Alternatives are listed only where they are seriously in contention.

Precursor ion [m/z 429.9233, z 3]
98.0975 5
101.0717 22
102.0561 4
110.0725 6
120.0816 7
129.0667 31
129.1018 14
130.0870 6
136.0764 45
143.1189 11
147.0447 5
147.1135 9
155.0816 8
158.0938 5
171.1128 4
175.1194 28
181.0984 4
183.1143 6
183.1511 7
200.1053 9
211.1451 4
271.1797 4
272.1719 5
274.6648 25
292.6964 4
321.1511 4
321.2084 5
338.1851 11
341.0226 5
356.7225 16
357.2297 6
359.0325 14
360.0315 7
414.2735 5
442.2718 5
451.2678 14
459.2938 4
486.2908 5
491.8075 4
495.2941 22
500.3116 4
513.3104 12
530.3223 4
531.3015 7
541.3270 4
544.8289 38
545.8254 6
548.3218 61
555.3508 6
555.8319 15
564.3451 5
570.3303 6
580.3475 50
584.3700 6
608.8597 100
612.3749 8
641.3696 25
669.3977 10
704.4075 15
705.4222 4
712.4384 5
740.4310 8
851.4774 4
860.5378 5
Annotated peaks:
175.1194 → y1
338.1851 → y2
451.2678 → y3
548.3218 → y4
274.6648 → y4^2
704.4075 → y6
860.5378 → y7
495.2941 → y8^2
544.8289 → y9^2
580.3475 → y10^2
608.8597 → y11^2
129.0667 → b2
200.1053 → b3
641.3696 → b7
740.4310 → b8
158.0938 → y1-NH3
531.3015 → y4-NH3
486.2908 → y8-H2O^2
101.0717 → a2
712.4384 → a8
143.1189 → internal AV-CO
171.1128 → internal AV
183.1511 → internal PL-CO
211.1451 → internal PL
102.0561 → immonium E
136.0764 → immonium Y
Assignment: AGAVEK(+28.03)GVPLYR
Reliability: good
Molecular formula: C59H98N16O16
Error: +10.4 ppm
Matched intensity: 69%
Organism: Homo sapiens
Neutral mass: 1286.748 Da
Order not shown by the fragments: none

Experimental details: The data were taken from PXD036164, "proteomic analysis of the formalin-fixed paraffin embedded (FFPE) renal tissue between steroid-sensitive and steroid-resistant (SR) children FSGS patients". In terms of species, the sample is from Homo sapiens. The sample: material: kidney biopsy, formalin-fixed paraffin-embedded; clinical group: focal segmental glomerulosclerosis (children). The peptides come from proteins digested with trypsin. Which instrument and fragmentation? Q Exactive HF and HCD.